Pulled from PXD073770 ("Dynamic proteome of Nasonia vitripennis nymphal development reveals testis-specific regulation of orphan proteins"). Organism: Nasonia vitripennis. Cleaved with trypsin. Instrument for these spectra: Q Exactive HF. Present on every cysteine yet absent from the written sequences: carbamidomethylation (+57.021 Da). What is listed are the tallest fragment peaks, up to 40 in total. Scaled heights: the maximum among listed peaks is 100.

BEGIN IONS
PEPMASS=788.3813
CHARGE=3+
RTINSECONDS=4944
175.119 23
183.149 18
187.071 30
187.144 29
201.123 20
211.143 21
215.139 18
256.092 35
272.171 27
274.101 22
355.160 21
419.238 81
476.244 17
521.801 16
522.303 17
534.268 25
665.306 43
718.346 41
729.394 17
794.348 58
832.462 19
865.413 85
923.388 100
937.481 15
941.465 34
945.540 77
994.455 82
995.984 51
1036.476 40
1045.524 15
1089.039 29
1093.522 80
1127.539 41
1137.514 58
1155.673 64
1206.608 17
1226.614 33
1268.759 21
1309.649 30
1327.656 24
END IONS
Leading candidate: DASVTVRPDWVTIEEMDFPR (prob. 0.99)
Measured neutral mass: 2362.122 Da; Order not shown by the fragments: D1-A2, T5-R7, P8-D9
Fragment matches: 175.119: y1, 187.071: b2, 187.144: int. TI-CO, 201.123: int. VT, 215.139: int. TI, 256.092: b3-H2O, 272.171: y2, 274.101: b3, 355.160: b4-H2O, 419.238: y3, 534.268: y4, 665.306: y5, 729.394: b7, 794.348: y6, 923.388: y7, 941.465: b9, 995.984: y16 2+, 1036.476: y8, 1045.524: y17 2+, 1089.039: y18 2+, 1127.539: b10, 1137.514: y9, 1226.614: b11, 1309.649: b12-H2O, 1327.656: b12
Probably mixed in: KFIQVESLPLIVEFNQETAR/3 at m/z 787.77, with 476.244: y4, 718.346: y6, 865.413: y7, 945.540: b8, 994.455: y8, 1093.522: y9, 1155.673: b10, 1206.608: y10, 1268.759: b11